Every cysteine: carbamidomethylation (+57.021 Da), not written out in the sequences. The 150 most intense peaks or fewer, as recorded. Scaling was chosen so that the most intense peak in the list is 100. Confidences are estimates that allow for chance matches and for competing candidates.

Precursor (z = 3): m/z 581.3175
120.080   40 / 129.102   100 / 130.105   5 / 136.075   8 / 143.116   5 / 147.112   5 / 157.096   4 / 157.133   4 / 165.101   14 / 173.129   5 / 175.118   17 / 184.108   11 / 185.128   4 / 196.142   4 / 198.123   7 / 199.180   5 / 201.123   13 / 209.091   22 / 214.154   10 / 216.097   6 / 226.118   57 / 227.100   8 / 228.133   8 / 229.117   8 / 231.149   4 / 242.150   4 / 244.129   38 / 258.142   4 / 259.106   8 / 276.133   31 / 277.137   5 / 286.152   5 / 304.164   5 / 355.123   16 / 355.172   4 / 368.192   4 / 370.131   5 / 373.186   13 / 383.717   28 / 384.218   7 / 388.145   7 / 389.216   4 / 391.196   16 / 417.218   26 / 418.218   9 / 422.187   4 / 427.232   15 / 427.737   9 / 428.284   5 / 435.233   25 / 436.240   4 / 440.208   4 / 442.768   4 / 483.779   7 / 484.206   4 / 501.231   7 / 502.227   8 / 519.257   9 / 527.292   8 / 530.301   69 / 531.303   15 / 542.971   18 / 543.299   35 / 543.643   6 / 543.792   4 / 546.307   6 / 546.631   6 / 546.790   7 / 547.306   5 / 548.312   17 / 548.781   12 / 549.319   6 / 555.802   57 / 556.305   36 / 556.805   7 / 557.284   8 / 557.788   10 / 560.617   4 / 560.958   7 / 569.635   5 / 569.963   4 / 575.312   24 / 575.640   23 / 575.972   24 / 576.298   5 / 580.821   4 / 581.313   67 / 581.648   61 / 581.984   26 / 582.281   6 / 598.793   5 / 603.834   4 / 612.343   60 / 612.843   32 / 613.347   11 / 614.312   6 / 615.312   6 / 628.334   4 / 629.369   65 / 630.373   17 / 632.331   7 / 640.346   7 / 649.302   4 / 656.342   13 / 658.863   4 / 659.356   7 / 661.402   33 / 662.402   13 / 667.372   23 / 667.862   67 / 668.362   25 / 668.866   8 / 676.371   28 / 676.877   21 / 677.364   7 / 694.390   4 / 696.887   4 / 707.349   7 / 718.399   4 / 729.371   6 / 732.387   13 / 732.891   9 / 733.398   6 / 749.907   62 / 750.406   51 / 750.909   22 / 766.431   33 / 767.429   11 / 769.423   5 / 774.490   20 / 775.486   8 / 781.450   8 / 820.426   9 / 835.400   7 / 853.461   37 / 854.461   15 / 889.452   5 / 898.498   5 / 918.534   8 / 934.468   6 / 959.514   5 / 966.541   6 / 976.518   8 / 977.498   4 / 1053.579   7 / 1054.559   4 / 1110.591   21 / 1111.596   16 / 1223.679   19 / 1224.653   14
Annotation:
175.118 → y(1)
417.218 → y(3)
530.301 → y(4)
629.369 → y(5)
766.431 → y(6)
383.717 → y(6)++
853.461 → y(7)
427.232 → y(7)++
966.541 → y(8)
483.779 → y(8)++
1053.579 → y(9)
527.292 → y(9)++
1110.591 → y(10)
555.802 → y(10)++
1223.679 → y(11)
612.343 → y(11)++
676.371 → y(12)++
749.907 → y(13)++
542.971 → y(14)+++
244.129 → b(2)
391.196 → b(3)
519.257 → b(4)
632.331 → b(5)
557.284 → b(10)++
286.152 → y(2)-NH3
546.790 → y(10)-H2O++
603.834 → y(11)-NH3++
667.372 → y(12)-H2O++
667.862 → y(12)-NH3++
226.118 → b(2)-H2O
227.100 → b(2)-NH3
373.186 → b(3)-H2O
502.227 → b(4)-NH3
575.312 → precursor-H2O+++
581.313 → precursor+++
173.129 → internal SL-CO
201.123 → internal SL
214.154 → internal QL-CO
228.133 → internal LN
242.150 → internal QL
258.142 → internal LGS
276.133 → internal FQ
389.216 → internal FQL
120.080 → imm F
277.137 → internal FQ 13C
384.218 → y(6)++ 13C
418.218 → y(3) 13C
427.737 → y(7)++ 13C
531.303 → y(4) 13C
556.305 → y(10)++ 13C
556.805 → y(10)++ 13C2
557.788 → b(10)++ 13C
581.648 → precursor+++ 13C
581.984 → precursor+++ 13C2
612.843 → y(11)++ 13C
613.347 → y(11)++ 13C2
630.373 → y(5) 13C
668.362 → y(12)-NH3++ 13C
668.866 → y(12)-NH3++ 13C2
676.877 → y(12)++ 13C
750.406 → y(13)++ 13C
750.909 → y(13)++ 13C2
767.429 → y(6) 13C
854.461 → y(7) 13C
1111.596 → y(10) 13C
Rank 1: DKFQLGSLSHVLNQR (confidence 99%)
Mods: none; Formula: C76H124N24O23; Cleavages seen: 13 of 14; Precursor neutral mass: 1740.931 Da; Order not fixed by the main ion series: N13-Q14

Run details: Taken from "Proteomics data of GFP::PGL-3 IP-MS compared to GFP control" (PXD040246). Biological source: Caenorhabditis elegans. Conditions of this sample: material: embryos; treatment: heat stress (26 °C); extract: GFP-Trap immunoprecipitation. Peptides were produced with trypsin as the protease. Fragmentation: HCD; instrument: Orbitrap Exploris 480.